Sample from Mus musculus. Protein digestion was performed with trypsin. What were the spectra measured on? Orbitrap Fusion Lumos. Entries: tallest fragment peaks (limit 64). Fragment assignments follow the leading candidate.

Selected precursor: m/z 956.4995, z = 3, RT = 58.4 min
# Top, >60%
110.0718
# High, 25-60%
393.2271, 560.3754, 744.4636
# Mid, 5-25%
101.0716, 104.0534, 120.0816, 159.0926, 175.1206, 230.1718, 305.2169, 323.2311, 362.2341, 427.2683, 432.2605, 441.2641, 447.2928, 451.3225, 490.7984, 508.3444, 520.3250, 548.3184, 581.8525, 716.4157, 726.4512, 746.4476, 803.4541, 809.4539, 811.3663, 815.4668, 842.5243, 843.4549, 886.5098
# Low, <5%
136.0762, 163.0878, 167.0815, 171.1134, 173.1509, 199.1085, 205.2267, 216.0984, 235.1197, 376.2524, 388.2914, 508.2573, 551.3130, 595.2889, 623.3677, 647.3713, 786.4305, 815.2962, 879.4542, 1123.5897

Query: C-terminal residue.
Lysine, i.e. K.

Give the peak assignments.
451.3225 y1, 508.3444 y2, 623.3677 y3, 809.4539 y4, 362.2341 b1, 548.3184 b2, 716.4157 b4, 815.4668 b5, 886.5098 b6, 520.3250 a2, 101.0716 imm. Q, 104.0534 imm. M, 110.0718 imm. H, 120.0816 imm. F, 159.0926 imm. W, 305.2169 tag ion

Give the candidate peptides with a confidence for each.
[TMTpro]-GWPAVAQSWLMENHFWDGK[TMTpro] (prob. 0.99)

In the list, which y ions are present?
y1, y2, y3 and y4.